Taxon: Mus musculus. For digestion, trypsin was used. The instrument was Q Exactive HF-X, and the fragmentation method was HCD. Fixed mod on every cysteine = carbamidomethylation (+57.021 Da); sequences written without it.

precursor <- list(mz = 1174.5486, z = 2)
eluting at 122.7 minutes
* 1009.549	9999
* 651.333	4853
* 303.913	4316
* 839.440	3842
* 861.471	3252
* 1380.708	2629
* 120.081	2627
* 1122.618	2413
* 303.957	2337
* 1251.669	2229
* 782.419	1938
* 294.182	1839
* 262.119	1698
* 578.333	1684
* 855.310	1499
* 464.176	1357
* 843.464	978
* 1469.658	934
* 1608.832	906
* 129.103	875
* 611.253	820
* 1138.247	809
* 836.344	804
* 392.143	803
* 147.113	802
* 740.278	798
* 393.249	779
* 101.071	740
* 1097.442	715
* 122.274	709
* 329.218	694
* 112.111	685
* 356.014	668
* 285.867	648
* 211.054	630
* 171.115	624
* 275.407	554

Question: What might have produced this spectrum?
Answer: FNSDFEDIEEIGLGGFGQVFK
Confidence: 90%

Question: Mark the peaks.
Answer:
| m/z | ion |
|---|---|
| 101.071 | Q immonium |
| 120.081 | F immonium |
| 129.103 | y1-H2O |
| 147.113 | y1 |
| 171.115 | internal-IG |
| 262.119 | b2 |
| 294.182 | y2 |
| 392.143 | internal-DFE |
| 393.249 | y3 |
| 464.176 | b4 |
| 578.333 | y5 |
| 611.253 | b5 |
| 740.278 | b6 |
| 782.419 | y7 |
| 839.440 | y8 |
| 855.310 | b7 |
| 1009.549 | y10 |
| 1097.442 | b9 |
| 1122.618 | y11 |
| 1251.669 | y12 |
| 1380.708 | y13 |
| 1608.832 | y15 |

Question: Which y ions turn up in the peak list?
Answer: y1, y2, y3, y5, y7, y8, y10, y11, y12, y13 and y15.

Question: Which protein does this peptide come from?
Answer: Interferon-induced, double-stranded RNA-activated protein kinase (Eif2ak2, Q03963), residues 238 to 258.